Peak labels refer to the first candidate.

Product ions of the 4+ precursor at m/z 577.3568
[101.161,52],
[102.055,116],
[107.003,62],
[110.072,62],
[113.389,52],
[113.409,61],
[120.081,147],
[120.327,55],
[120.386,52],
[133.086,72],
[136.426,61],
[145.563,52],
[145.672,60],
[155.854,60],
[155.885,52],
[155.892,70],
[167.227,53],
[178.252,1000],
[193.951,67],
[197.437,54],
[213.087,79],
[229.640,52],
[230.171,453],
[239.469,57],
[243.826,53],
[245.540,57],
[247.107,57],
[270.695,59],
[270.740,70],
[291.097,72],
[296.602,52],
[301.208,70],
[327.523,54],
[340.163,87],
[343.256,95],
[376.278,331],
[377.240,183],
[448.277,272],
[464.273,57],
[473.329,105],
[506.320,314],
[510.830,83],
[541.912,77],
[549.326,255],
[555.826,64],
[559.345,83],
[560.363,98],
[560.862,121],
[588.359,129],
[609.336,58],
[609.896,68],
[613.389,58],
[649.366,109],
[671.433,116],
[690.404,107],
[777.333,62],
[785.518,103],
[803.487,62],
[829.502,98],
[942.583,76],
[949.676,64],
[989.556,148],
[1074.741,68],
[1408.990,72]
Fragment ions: 102.06 [immonium E], 120.08 [immonium F], 230.17 [whole tag], 376.28 [y1], 377.24 [b1], 448.28 [b2], 510.83 [y5(2+)], 549.33 [a3], 560.36 [y6(2+)], 560.86 [y6(2+) 13C], 609.90 [y7(2+)], 690.40 [b4], 803.49 [b5], 989.56 [b7]
Sequences that fit: {"[TMT6plex]-FAELLGEVVVADTK[TMT6plex]K[TMT6plex]": "secure"}
Modifications: a TMT 6/10/11-plex tag on the N-terminus, a TMT 6/10/11-plex tag on K14 and a TMT 6/10/11-plex tag on K15
Elemental formula: C98[13C]12H183N20[15N]3O29
Monoisotopic mass: 2305.3866 Da
Precursor error: +5.0 ppm
Intensity explained: 35%
Cleavages seen: 9 of 14
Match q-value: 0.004
Protein's organism: Desulfitobacterium hafniense
Measured neutral mass: 2305.398 Da
Order not fixed by the main ion series: E3-L4, G6-E7, A11-K14

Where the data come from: Sample: Desulfitobacterium hafniense DCB-2. The proteins had been digested by trypsin. Fragmentation by HCD; spectra measured on Orbitrap Fusion Lumos.